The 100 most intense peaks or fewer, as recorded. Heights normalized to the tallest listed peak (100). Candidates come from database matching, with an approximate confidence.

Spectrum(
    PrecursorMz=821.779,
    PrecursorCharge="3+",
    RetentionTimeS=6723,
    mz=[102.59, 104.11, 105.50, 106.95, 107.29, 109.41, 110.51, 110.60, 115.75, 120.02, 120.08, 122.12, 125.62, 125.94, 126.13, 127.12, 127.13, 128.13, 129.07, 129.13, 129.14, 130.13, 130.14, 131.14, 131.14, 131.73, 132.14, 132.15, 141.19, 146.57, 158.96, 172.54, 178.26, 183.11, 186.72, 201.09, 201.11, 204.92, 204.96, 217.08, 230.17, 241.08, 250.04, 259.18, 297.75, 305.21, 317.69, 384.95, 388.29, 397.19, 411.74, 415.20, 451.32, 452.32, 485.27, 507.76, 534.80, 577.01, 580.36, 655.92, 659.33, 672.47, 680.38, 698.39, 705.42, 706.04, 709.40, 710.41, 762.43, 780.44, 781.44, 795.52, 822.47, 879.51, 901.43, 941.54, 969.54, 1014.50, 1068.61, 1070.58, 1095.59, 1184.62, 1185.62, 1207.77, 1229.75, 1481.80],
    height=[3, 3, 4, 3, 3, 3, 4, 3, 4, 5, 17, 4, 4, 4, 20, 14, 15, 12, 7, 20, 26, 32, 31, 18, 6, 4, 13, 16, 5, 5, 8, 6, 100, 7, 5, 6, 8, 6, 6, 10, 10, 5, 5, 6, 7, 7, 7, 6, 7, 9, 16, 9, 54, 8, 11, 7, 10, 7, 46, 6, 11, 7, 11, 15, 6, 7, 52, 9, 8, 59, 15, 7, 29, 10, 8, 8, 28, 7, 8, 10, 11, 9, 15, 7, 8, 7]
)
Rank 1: LGIPMSVLMGANIASEVAEEK[TMTpro] [probable]
Modifications: a TMTpro tag on K21 | Chemical formula: C101[13C]7H184N24[15N]2O34S2 | Intensity explained: 51% | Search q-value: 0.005 | From protein: Glycerol-3-phosphate dehydrogenase [NAD(+)], cytoplasmic (Gpd1, P13707) | Location: 140-160 | Observed mass: 2462.315 Da
What each peak is: y4 = 780.44, y1 = 451.32, y3 = 709.40, y2 = 580.36, tag reporter = 130.13, tag reporter = 130.14, tag reporter = 129.14, tag reporter = 126.13, tag reporter = 129.13, tag reporter = 131.14, tag reporter = 132.15, y4 iso1 = 781.44, b7 = 698.39, tag reporter = 127.13, tag reporter = 127.12, tag reporter = 132.14, tag reporter = 128.13, PMSVLM internal = 659.33, y7 = 1095.59, b7-H2O = 680.38, y5 = 879.51, b11 = 1070.58, b12 = 1184.62, PMSV internal = 415.20, y4-H2O = 762.43, y1 iso1 = 452.32, intact tag = 305.21, tag reporter = 131.14

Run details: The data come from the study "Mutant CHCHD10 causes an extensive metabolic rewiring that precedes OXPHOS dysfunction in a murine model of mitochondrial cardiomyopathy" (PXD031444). The sample is from Mus musculus. Proteins were proteolysed with trypsin. Note that the data were acquired on Orbitrap Fusion Lumos with HCD fragmentation.